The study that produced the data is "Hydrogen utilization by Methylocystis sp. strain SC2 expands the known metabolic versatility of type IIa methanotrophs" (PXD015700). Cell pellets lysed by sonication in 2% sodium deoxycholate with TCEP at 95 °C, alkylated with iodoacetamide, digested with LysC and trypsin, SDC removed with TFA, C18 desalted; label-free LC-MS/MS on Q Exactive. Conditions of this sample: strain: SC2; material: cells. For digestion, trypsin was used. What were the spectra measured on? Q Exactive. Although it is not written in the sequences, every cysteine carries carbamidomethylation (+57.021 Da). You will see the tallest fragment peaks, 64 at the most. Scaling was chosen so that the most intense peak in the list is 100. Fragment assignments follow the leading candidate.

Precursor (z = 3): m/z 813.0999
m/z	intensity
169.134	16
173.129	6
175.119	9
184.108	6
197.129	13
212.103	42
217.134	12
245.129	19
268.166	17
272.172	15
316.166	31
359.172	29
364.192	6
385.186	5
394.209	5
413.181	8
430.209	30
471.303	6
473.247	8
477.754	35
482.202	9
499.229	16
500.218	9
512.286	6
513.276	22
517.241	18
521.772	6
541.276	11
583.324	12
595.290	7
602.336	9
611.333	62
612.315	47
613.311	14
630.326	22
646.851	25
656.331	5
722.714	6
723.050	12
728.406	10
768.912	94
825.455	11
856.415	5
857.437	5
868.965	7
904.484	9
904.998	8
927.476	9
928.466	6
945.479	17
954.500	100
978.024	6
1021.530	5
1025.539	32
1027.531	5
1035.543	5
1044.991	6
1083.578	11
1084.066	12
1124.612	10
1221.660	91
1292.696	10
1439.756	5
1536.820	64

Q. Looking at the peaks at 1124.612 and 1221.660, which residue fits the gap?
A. The separation is 97.048, consistent with proline (P) at residue mass 97.053.

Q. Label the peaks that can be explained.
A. int. PV-CO = 169.134; y1 = 175.119; int. PN-CO = 184.108; int. PV = 197.129; int. PN = 212.103; int. PF-CO = 217.134; int. PF = 245.129; int. APV = 268.166; y2 = 272.172; int. PFA = 316.166; int. PNF = 359.172; int. PNFA = 430.209; y4 = 471.303; y8 2+ = 477.754; int. PFAPV = 512.286; y9 2+ = 513.276; int. PNFAS = 517.241; y5-NH3 = 583.324; y11 2+ = 611.333; b6-H2O = 612.315; b6 = 630.326; y12 2+ = 646.851; y20 3+ = 722.714; y20 3+ isotope = 723.050; y6 = 728.406; y14 2+ = 768.912; y15 2+ = 825.455; y16 2+ = 868.965; y17 2+ = 904.484; y8 = 954.500; y18 2+ = 978.024; y9 = 1025.539; y10 = 1124.612; y11 = 1221.660; y12 = 1292.696; y13 = 1439.756; y14 = 1536.820

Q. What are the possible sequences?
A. SAIPNFASIPFAPVAPEQEAKPR 99%